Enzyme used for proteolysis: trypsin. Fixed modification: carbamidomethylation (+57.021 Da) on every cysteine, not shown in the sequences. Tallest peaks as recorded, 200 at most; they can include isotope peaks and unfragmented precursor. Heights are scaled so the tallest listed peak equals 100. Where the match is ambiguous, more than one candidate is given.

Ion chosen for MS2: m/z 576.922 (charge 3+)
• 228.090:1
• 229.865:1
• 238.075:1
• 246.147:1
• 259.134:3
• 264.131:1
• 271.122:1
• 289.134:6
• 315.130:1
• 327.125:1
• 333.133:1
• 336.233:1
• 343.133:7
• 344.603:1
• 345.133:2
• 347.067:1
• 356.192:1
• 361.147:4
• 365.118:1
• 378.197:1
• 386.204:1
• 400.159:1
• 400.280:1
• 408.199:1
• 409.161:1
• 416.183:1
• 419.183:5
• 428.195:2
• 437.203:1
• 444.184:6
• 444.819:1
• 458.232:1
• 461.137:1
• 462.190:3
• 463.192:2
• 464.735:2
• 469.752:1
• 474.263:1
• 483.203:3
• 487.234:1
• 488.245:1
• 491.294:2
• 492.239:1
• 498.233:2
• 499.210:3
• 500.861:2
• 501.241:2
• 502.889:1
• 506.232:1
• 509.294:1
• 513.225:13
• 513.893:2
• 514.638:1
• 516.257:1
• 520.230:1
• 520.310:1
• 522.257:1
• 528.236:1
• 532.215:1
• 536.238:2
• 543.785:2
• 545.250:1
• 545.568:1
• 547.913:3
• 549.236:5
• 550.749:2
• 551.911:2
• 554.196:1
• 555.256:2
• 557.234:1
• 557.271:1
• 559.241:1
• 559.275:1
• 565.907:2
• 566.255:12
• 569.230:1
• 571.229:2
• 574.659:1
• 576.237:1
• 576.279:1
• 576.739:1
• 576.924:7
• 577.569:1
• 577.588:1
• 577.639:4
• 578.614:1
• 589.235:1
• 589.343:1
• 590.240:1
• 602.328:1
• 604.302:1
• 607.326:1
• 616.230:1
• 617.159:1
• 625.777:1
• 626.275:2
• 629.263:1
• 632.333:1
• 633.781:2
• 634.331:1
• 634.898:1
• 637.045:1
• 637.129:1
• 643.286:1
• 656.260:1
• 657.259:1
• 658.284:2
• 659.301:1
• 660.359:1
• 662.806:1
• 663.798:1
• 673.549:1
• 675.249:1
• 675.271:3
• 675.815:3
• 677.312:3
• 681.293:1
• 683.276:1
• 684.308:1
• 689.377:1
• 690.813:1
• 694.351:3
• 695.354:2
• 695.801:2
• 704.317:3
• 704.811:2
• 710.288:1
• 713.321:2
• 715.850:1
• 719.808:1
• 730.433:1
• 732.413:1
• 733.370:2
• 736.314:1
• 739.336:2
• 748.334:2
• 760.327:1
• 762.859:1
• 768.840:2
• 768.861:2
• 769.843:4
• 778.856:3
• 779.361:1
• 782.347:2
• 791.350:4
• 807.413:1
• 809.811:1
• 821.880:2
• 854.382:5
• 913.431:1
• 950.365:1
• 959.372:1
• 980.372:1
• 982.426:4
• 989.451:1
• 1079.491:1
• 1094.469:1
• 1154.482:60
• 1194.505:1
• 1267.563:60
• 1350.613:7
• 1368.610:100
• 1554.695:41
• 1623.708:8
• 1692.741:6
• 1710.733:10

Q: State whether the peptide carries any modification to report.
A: Negative.

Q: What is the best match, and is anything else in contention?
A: SSWTLGDQCKFEDR
How sure: very high
Other contenders: none found

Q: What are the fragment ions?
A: {"419.183": "y3 +EDR", "566.255": "y4 +F", "694.351": "y5 +K", "854.382": "y6 +C", "982.426": "y7 +Q", "549.236": "y8 2+ +D", "1154.482": "y9 +G", "1267.563": "y10 +L", "1368.610": "y11 +T", "1554.695": "y12 +W", "547.913": "y13 3+ +S", "361.147": "b3 +SSW", "462.190": "b4 +T", "677.312": "y5-NH3", "483.203": "y7-NH3 2+", "569.230": "y9-NH3 2+", "625.777": "y10-NH3 2+", "1350.613": "y11-H2O", "675.815": "y11-H2O 2+", "768.840": "y12-H2O 2+", "1623.708": "y13-H2O", "343.133": "b3-H2O", "444.184": "b4-H2O", "557.271": "b5-H2O", "576.924": "p 3+", "488.245": "int. SWTL", "532.215": "int. DQCK", "463.192": "b4 13C", "695.354": "y5 13C"}